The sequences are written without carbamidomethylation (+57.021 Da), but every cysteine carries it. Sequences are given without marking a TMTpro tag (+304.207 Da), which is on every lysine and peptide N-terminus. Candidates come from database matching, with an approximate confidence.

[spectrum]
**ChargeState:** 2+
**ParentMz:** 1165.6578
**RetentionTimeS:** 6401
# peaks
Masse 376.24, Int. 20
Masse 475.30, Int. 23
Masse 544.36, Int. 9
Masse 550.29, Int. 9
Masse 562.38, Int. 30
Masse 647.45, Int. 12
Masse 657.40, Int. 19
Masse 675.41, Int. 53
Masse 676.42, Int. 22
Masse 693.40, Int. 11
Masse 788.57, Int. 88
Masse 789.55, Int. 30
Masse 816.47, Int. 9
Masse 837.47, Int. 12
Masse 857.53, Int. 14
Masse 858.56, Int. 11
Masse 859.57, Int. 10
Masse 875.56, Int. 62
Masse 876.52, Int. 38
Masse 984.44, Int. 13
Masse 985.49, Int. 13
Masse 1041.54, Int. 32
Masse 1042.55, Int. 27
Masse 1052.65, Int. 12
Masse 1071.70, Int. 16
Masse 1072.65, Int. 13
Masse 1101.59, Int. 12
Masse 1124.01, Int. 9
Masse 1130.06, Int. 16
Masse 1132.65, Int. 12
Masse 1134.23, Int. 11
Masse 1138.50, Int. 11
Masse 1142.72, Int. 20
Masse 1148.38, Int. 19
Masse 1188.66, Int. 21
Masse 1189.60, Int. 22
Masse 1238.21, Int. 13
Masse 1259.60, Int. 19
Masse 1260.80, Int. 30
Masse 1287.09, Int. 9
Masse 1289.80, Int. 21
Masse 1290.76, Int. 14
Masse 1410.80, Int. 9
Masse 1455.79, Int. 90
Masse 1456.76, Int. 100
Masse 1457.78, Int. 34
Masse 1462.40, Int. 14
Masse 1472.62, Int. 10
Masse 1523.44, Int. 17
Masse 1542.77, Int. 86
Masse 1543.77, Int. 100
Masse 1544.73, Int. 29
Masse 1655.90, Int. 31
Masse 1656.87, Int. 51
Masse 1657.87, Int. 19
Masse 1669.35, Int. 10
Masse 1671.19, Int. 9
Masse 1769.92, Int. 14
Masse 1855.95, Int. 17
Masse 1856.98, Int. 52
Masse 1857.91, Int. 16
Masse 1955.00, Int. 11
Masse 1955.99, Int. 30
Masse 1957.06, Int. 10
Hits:
#1 AVSLLSPVAFGFGTEYLVR (0.99)
Modified residues: only the fixed ones | Elemental formula: C104[13C]7H173N23[15N]2O29 | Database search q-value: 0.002 | Source protein: Retinal-specific phospholipid-transporting ATPase ABCA4 (ABCA4, P78363) | Precursor neutral mass: 2329.301 Da | Order not fixed by the main ion series: P7-V8, G13-E15, Y16-R19
Assignments:
y4: 550.29
y7: 837.47
y8: 984.44
y9: 1041.54
y10: 1188.66
y11: 1259.60
y13: 1455.79
y14: 1542.77
y15: 1655.90
y17: 1855.95
y18: 1955.00
b1: 376.24
b2: 475.30
b3: 562.38
b4: 675.41
b5: 788.57
b6: 875.56
b8: 1071.70
b9: 1142.72
b10: 1289.80
b3-H2O: 544.36
b4-H2O: 657.40
b6-H2O: 857.53
a4: 647.45
b4 iso1: 676.42
b5 iso1: 789.55
b6 iso1: 876.52
y9 iso1: 1042.55
b8 iso1: 1072.65
b10 iso1: 1290.76
y13 iso1: 1456.76
y14 iso1: 1543.77

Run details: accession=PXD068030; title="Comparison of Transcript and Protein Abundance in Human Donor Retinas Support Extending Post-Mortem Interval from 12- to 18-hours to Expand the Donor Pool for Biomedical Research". Biological source: Homo sapiens. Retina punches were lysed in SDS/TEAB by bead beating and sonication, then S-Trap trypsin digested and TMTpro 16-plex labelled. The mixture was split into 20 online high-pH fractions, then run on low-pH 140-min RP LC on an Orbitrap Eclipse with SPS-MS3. Conditions of this sample: material: retina (macular punch inferior to fovea); mixed in multiplex: post-mortem interval 12 h and 18 h, 7 donors; fraction: high pH fraction 35% acetonitrile. Digestion of the proteins employed trypsin. Mass spectrometer Orbitrap Eclipse, fragmentation CID. Fragments were measured at unit resolution, so match them within 0.5 m/z.